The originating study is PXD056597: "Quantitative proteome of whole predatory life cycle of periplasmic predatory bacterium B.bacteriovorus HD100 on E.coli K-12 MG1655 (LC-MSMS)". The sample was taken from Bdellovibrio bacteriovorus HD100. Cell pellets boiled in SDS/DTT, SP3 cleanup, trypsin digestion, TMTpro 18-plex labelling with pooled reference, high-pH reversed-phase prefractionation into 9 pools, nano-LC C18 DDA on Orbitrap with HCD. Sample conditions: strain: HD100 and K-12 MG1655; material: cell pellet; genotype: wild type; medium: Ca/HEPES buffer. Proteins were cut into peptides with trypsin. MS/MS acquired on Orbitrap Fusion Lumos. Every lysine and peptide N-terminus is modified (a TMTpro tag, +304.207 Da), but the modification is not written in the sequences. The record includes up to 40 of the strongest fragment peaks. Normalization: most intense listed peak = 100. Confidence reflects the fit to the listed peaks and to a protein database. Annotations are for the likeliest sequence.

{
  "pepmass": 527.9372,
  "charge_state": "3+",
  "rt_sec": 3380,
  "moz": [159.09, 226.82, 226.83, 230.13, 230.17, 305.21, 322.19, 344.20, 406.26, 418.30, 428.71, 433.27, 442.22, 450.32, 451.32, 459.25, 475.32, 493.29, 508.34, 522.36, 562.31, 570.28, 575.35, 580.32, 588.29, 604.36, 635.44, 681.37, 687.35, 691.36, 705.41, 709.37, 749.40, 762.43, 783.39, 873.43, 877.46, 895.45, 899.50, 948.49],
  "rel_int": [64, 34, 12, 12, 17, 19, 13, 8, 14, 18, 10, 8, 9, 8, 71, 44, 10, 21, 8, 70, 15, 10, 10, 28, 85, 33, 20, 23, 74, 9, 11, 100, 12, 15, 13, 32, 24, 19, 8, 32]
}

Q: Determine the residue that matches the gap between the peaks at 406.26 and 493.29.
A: Spacing 87.03 -> serine (S), residue mass 87.03.

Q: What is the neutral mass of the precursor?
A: 1580.790 Da; that is (m/z − 1.00728) times 3.

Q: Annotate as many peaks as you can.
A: 709.37 is b4 | 588.29 is y4 | 687.35 is y5 | 159.09 is W immonium | 459.25 is y3 | 873.43 is y6 | 681.37 is a4 | 493.29 is b2 | 895.45 is b5 | 305.21 is cleaved tag | 406.26 is b1 | 322.19 is y2 | 230.13 is y3^2 | 570.28 is y4-18 | 428.71 is y6-17^2 | 691.36 is b4-18 | 442.22 is y3-17

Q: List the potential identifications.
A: {"TSSEWVEHFR": "99%"}

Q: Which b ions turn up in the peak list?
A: b1, b2, b4 and b5.

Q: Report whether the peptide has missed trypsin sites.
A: There are none.

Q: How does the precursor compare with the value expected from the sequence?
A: Theoretical m/z 527.9375; mass error -0.6 ppm.